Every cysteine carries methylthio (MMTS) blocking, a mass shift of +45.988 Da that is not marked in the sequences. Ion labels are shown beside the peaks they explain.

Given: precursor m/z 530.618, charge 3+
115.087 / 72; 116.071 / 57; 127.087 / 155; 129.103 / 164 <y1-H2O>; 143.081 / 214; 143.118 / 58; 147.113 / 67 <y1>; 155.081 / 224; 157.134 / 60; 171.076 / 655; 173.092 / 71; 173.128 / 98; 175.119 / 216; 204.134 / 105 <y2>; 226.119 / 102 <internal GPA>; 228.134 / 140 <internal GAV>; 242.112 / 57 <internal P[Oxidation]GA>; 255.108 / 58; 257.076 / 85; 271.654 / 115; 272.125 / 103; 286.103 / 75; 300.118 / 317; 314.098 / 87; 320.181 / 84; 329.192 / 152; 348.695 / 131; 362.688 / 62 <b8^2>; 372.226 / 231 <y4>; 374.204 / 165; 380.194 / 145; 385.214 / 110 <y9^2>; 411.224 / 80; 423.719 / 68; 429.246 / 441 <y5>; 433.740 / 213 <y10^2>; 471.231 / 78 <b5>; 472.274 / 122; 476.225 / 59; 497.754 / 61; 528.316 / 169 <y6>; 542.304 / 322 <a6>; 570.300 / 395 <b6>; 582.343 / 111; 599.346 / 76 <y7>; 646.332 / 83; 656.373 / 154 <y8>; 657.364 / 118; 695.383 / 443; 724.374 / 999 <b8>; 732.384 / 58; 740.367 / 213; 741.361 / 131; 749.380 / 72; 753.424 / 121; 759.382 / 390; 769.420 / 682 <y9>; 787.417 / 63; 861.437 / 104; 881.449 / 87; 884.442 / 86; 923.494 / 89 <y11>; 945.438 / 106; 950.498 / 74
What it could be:
#1 AGERGVPGPP[Oxidation]GAVGPAGK (highly likely)
Modifications: oxidation on P10; Elemental formula: C68H112N22O22; Calculated mass: 1588.8322 Da; Matched intensity: 44%; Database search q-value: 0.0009; Protein: Collagen alpha-1(I) chain (COL1A1, P02452); Protein positions: 595-612; Protein's organism: Homo sapiens; Order taken from the database: A1-G5, P15-A16

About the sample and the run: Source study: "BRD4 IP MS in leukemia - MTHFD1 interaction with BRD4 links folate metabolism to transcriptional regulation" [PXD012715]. Taxon: Homo sapiens. The sample: material: nuclear extract of leukemia cells; treatment: IgG control pull-down; extract: BRD4 immunopurification, on-bead digest. Enzyme used for proteolysis: trypsin. Precursors were fragmented using HCD; instrument: Q Exactive.